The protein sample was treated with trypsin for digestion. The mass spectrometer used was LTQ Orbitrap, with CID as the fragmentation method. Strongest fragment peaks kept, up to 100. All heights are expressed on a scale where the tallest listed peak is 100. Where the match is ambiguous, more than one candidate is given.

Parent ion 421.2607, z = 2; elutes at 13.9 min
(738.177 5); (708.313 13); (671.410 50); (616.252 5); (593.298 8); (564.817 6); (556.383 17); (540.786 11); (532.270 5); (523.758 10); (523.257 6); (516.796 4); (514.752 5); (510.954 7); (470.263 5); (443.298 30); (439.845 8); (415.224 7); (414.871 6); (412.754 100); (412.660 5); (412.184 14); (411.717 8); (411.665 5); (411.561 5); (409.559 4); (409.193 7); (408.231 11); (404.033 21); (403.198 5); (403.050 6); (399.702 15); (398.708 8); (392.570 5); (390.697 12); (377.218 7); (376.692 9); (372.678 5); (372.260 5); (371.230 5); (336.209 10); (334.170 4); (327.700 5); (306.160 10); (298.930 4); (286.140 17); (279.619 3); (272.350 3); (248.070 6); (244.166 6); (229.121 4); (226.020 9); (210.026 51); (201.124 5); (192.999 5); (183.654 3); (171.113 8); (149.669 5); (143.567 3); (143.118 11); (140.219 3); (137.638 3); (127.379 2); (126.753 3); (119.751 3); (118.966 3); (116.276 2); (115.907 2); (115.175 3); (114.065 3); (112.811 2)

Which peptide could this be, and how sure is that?
GIDIAKPK
P(correct): 0.99

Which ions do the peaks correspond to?
a2 = 143.118, b2 = 171.113, y2 = 244.166, b3 = 286.140, y6(2+) = 336.209, y3 = 372.260, y4 = 443.298, b5 = 470.263, y5 = 556.383, y6 = 671.410

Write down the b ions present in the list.
b2, b3 and b5.

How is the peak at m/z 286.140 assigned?
mz=286.140; ion=b3; description=the first 3 residues (GID), charge 1+

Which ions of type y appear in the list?
y2, y3, y4, y5 and y6.

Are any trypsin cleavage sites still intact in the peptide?
No, none.